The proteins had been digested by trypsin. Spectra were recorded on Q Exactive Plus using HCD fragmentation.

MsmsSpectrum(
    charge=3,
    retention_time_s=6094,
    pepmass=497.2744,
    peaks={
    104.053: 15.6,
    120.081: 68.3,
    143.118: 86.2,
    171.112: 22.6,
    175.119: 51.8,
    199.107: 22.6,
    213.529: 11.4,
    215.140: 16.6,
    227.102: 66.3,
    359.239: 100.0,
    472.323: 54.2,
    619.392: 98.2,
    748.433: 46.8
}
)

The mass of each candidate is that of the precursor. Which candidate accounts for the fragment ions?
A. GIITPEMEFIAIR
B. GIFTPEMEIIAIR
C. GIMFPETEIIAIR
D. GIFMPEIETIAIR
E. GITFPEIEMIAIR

A, namely GIITPEMEFIAIR. In terms of matched b and y ions, the counts are 6 for A, 4 for B, 4 for C, 4 for D and 4 for E.

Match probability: 99%
Peaks accounted for:
104.05	immonium M
120.08	immonium F
143.12	a(2)
171.11	b(2)
175.12	y(1)
199.11	internal TP
215.14	internal IT
227.10	internal PE
359.24	y(3)
472.32	y(4)
619.39	y(5)
748.43	y(6)